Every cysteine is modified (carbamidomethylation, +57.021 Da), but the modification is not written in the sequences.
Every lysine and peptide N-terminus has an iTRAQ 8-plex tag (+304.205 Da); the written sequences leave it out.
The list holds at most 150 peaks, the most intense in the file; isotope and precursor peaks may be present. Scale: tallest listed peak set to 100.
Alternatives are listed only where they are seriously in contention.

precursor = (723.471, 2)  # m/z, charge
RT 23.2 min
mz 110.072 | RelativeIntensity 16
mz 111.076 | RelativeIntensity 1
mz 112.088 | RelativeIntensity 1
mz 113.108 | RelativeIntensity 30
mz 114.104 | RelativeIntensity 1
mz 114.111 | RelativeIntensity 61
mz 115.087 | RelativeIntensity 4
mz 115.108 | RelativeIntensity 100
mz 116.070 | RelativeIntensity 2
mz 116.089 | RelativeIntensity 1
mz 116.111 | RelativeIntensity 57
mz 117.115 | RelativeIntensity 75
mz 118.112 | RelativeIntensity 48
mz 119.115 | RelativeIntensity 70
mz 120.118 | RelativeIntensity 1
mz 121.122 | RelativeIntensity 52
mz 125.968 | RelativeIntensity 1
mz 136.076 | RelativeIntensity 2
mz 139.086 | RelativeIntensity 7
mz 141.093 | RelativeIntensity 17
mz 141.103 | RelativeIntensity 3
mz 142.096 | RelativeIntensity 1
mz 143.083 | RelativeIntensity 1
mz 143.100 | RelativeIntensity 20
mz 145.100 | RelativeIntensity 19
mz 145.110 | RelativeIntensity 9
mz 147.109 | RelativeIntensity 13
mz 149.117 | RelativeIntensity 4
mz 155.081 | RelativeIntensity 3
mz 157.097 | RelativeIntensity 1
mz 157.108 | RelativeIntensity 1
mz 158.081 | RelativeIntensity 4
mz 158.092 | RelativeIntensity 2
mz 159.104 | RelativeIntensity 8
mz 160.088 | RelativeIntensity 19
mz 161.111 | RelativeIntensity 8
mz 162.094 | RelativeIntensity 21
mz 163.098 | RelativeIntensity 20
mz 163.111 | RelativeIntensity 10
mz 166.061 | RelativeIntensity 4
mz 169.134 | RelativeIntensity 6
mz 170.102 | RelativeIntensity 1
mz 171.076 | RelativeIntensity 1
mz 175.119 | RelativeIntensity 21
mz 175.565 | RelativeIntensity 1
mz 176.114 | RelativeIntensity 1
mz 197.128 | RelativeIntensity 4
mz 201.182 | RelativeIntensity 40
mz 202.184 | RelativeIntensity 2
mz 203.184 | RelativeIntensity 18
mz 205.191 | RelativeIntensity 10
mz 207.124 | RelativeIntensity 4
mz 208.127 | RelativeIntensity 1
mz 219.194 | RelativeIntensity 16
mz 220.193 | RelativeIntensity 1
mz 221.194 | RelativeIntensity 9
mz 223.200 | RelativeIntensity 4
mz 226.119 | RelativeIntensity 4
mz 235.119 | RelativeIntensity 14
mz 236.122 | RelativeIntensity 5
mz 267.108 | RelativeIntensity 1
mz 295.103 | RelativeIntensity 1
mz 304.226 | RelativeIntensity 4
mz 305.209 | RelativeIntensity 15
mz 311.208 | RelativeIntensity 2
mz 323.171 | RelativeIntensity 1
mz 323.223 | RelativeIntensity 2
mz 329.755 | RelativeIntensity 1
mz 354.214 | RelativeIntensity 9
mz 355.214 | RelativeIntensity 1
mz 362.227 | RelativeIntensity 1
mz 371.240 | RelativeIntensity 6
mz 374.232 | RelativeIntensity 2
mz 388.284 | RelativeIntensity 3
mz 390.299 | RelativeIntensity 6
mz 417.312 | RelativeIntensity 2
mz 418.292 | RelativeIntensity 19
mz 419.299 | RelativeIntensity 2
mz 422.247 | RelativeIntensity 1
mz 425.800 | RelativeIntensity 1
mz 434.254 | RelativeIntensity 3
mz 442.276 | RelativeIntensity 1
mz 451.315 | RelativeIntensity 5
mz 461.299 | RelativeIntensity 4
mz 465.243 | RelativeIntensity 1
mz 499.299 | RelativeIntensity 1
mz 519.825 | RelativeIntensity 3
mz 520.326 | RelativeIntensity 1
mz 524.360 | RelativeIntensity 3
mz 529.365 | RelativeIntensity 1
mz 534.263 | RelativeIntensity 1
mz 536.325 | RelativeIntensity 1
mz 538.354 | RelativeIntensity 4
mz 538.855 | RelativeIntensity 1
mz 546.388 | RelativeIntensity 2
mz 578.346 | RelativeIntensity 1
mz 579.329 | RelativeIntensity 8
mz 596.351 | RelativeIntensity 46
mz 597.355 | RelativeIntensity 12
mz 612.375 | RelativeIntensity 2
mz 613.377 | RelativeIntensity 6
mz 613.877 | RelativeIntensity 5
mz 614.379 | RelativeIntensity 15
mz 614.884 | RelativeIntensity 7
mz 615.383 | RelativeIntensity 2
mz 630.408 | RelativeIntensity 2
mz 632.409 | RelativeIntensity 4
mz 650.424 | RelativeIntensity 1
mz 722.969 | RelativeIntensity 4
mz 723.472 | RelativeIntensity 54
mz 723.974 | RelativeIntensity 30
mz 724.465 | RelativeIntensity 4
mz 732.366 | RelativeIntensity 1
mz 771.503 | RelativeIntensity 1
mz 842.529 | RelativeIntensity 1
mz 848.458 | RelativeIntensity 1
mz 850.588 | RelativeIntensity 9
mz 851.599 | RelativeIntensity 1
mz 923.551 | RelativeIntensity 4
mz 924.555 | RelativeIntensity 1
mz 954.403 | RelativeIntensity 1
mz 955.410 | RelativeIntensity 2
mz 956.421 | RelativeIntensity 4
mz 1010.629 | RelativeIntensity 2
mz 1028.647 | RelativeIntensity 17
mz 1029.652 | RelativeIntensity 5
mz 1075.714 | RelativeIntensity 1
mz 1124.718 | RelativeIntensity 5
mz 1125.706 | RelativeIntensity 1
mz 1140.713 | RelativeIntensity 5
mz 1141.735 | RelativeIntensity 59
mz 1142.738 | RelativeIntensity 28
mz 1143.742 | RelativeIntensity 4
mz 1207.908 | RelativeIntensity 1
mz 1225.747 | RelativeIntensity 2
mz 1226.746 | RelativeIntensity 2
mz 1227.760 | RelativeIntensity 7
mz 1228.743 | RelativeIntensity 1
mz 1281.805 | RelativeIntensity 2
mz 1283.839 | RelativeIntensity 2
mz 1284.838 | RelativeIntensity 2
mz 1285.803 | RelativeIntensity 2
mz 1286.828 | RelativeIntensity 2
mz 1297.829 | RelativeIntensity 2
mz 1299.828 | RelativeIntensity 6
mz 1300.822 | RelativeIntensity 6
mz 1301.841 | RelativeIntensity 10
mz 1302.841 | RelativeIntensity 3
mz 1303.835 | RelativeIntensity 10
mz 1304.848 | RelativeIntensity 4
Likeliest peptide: LKPGAPVR [almost certain, 99%]
Formula: C52[13C]14H116N18[15N]2O15
Taxon: Homo sapiens
Precursor neutral mass: 1444.927 Da
Fragment matches: 112.088 (immonium R-NH3), 113.108 (tag reporter), 114.104 (tag reporter), 114.111 (tag reporter), 115.108 (tag reporter), 116.111 (tag reporter), 117.115 (tag reporter), 118.112 (tag reporter), 119.115 (tag reporter), 120.118 (tag reporter), 121.122 (tag reporter), 157.108 (y1-H2O), 158.092 (y1-NH3), 175.119 (y1), 226.119 (internal PGA), 323.171 (internal PGAP), 354.214 (y3-NH3), 355.214 (y3-NH3 isotope), 371.240 (y3), 390.299 (a1), 418.292 (b1), 419.299 (b1 isotope), 442.276 (y4), 499.299 (y5), 538.354 (b5 2+), 538.855 (b5 2+ isotope), 579.329 (y6-NH3), 596.351 (y6), 597.355 (y6 isotope), 723.472 (precursor 2+), 723.974 (precursor 2+ isotope), 850.588 (b2), 1028.647 (y7), 1029.652 (y7 isotope), 1075.714 (b5)

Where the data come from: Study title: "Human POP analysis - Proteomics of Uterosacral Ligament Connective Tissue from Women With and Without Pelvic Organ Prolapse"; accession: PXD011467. Sample organism: Homo sapiens. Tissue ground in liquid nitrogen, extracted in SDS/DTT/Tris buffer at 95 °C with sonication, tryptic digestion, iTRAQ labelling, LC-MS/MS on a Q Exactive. Experimental condition: material: uterosacral ligament connective tissue. Protease used: trypsin. For these measurements the instrument was Q Exactive.